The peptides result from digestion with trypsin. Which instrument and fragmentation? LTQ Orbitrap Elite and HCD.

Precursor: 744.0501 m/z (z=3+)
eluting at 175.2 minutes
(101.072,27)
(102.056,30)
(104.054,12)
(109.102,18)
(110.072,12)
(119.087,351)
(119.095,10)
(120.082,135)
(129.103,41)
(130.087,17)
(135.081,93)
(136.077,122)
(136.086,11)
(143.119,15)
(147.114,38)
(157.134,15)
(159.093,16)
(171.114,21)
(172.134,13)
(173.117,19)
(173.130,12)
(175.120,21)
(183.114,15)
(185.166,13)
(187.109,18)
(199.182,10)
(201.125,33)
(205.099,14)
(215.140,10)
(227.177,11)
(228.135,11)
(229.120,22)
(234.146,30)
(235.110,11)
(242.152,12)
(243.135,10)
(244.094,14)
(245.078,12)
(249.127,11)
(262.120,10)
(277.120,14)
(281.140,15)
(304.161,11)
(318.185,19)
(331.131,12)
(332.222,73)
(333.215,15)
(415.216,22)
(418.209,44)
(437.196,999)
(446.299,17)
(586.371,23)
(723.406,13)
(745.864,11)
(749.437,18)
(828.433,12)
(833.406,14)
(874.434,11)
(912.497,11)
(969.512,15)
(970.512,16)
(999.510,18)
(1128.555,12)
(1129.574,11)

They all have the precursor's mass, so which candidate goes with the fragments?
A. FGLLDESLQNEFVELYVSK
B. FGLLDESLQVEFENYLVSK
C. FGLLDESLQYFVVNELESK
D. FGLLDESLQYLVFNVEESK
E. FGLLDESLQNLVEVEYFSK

Chosen: B (FGLLDESLQVEFENYLVSK). Match counts for b and y ions: 5 for A, 9 for B, 4 for C, 4 for D and 4 for E.

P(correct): 99%
Explained peaks: Imm-Q 101.072, Imm-E 102.056, Imm-F 120.082, y1-18 129.103, y1-17 130.087, Imm-Y 136.077, y1 147.114, b2 205.099, y4-17(2+) 215.140, y2 234.146, b3 318.185, y3 333.215, y7-17(2+) 418.209, y4 446.299, y6 723.406, y8 999.510, y9 1128.555